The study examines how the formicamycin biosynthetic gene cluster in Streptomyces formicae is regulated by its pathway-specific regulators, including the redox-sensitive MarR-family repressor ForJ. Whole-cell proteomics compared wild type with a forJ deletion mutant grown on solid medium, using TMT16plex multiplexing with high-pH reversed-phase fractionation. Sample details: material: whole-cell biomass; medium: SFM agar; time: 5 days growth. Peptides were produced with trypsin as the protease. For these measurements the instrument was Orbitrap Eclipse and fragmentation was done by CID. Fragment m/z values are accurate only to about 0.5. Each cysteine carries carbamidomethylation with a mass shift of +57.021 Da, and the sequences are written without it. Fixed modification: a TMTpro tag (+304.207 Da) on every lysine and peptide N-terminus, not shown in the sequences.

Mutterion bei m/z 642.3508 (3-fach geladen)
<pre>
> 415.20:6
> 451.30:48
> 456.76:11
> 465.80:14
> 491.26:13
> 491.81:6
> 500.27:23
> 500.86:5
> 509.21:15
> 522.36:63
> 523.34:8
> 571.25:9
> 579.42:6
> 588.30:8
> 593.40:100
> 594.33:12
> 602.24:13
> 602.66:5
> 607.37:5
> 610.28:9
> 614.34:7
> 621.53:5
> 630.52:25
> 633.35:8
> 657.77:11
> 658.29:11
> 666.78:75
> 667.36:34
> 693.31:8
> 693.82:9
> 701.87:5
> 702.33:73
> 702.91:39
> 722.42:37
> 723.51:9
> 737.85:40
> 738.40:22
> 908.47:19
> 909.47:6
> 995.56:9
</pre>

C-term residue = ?
K = lysine.

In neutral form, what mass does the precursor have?
Mass (neutral) 1924.031 Da, computed as (m/z − 1.00728) × 3.

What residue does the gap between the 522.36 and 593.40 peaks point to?
The spacing of 71.04 matches alanine (A), whose residue mass is 71.04.

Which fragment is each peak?
| m/z | ion |
|---|---|
| 415.20 | b(5)++ |
| 451.30 | y(1) |
| 456.76 | b(6)-H2O++ |
| 465.80 | b(6)++ |
| 500.27 | b(7)-H2O++ |
| 509.21 | b(7)++ |
| 522.36 | y(2) |
| 523.34 | y(2) iso1 |
| 593.40 | y(3) |
| 594.33 | y(3) iso1 |
| 602.24 | b(8)++ |
| 614.34 | b(3) |
| 657.77 | b(9)-H2O++ |
| 666.78 | b(9)++ |
| 693.31 | b(10)-H2O++ |
| 702.33 | b(10)++ |
| 722.42 | y(4) |
| 723.51 | y(4) iso1 |
| 737.85 | b(11)++ |
| 908.47 | y(5) |
| 909.47 | y(5) iso1 |
| 995.56 | y(6) |

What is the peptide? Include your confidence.
ATHTNTSWEAAK
Certainty: confident